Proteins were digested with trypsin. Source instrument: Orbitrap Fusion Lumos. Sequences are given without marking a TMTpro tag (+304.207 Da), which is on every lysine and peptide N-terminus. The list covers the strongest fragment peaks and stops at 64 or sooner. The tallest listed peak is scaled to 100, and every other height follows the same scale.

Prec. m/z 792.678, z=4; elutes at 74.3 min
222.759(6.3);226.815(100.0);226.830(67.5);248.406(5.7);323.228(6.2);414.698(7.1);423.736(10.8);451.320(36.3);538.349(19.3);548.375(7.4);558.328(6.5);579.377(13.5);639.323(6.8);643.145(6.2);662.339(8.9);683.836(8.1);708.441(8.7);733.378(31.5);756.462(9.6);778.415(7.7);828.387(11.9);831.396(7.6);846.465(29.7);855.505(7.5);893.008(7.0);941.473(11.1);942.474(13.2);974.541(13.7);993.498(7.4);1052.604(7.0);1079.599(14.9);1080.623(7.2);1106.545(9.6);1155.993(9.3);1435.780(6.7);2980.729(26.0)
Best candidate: NAGDAIM[Oxidation]QVYDGTKPMDVVSK
ID confidence: 0.99
Modifications: oxidation on M7
Formula: C119[13C]21H230N28[15N]6O43S2
Backbone bonds with an ion: 10 of 20
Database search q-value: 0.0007
Precursor neutral mass: 3166.683 Da
Peak identities:
451.320 → y_1
538.349 → y_2
1079.599 → y_7
756.462 → y_8++
893.008 → y_11++
974.541 → y_12++
662.339 → b_4
733.378 → b_5
846.465 → b_6
993.498 → b_7